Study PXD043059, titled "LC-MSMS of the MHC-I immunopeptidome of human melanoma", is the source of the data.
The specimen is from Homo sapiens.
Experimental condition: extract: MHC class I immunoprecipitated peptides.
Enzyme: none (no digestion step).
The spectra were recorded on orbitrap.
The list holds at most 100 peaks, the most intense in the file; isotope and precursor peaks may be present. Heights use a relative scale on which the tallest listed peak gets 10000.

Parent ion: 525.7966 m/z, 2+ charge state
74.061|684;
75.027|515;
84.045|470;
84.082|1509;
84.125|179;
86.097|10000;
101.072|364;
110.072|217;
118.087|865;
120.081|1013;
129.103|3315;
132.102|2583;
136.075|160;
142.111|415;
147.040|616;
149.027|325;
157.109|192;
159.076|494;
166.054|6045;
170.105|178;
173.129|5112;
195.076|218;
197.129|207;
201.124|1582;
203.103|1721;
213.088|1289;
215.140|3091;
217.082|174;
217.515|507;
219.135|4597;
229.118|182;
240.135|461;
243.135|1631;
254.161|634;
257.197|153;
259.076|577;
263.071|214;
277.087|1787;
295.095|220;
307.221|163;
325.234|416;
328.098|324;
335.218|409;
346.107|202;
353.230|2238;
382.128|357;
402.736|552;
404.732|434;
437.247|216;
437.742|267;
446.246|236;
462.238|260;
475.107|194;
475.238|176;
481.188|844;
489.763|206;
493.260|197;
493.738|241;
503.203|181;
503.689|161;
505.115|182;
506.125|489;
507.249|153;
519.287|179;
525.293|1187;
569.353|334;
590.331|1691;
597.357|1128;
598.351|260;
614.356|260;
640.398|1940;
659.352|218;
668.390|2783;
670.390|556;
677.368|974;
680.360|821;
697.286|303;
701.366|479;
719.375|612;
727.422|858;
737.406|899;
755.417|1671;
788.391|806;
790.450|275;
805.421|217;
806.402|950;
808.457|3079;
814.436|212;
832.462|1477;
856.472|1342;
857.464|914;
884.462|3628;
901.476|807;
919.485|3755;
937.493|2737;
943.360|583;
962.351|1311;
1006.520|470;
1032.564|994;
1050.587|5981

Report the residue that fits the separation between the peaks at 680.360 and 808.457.
The peaks are 128.097 apart, matching lysine (K) with residue mass 128.095.

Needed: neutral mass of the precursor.
Applying (m/z − 1.00728) × 2 yields 1049.579 Da.

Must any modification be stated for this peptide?
No, there is none to report.

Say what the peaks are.
132.102 y1 +I
219.135 y2 +S
437.247 y4 +FA
680.360 y6 +KD
808.457 y7 +K
404.732 y7++
937.493 y8 +E
243.135 b2 +LE
614.356 b5 +KKD
832.462 b7 +FA
919.485 b8 +S
201.124 y2-H2O
790.450 y7-H2O
814.436 b7-H2O
901.476 b8-H2O
215.140 a2
1050.587 precursor
462.238 internal-KDFA
84.045 E-H2O immonium
84.082 K-NH3 immonium
86.097 L/I immonium
120.081 F immonium

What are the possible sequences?
LEKKDFASI (85%) / LEHPELLSL (15%)
More than one peptide fits the precursor and some of the fragments.
Likely interfering peptide: RPVPFASEM(+15.99)/2 at m/z 525.26, with y1 166.054, b2 254.161, y2 295.095, b3 353.230, y3 382.128, b6 668.390, y6 697.286, b7 755.417, b8 884.462